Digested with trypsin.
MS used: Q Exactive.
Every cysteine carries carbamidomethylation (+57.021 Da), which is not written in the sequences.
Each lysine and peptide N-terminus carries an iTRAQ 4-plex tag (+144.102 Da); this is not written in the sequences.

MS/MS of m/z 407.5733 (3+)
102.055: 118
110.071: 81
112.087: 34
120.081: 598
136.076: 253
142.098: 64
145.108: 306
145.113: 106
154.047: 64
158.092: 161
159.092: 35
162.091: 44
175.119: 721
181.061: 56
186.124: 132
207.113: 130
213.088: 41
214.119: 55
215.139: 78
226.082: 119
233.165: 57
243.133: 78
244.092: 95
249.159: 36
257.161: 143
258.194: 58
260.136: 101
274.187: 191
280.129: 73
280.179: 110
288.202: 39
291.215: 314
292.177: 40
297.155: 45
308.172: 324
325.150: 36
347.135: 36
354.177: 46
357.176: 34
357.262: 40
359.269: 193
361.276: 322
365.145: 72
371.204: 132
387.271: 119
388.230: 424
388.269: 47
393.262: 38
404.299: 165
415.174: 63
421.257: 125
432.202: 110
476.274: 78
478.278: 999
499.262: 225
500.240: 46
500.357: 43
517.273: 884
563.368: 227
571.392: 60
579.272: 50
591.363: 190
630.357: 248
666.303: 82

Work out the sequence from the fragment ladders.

The precursor appears at m/z 407.5733 with charge 3+; its neutral mass is 1219.698 Da.

Start at 19.018 (water plus a proton) and follow the y series from the C-terminus:
y1 175.119: +156.101 = R
y2 274.187: +99.068 = V
y3 388.230: +114.043 = N
y4 517.273: +129.043 = E
y5 630.357: +113.084 = L/I
Difference between MH+ and the last y ion: 590.35 = an unresolved gap

Take a proton (1.007) as the start and read the b series from the N-terminus:
b1 308.172: +307.165 = Y with the terminal +144.10
b2 421.257: +113.085 = L/I
b3 478.278: +57.021 = G
b4 591.363: +113.085 = L/I

The matched peptide is YLGLLENVR, calculated mass 1219.705 Da. Note that the steps do not separate L from I.

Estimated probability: 0.99
Fragment matches: 175.119 [y1], 274.187 [y2], 388.230 [y3], 517.273 [y4], 630.357 [y5], 308.172 [b1], 421.257 [b2], 478.278 [b3], 591.363 [b4], 158.092 [y1-NH3], 257.161 [y2-NH3], 371.204 [y3-NH3], 499.262 [y4-H2O], 280.179 [a1], 393.262 [a2], 563.368 [a4], 186.124 [int. NV-CO], 214.119 [int. NV], 215.139 [int. LE-CO], 226.082 [int. EN-H2O], 243.133 [int. LE], 244.092 [int. EN], 357.176 [int. LEN], 102.055 [E immonium], 112.087 [R-NH3 immonium], 136.076 [Y immonium], 145.108 [intact tag]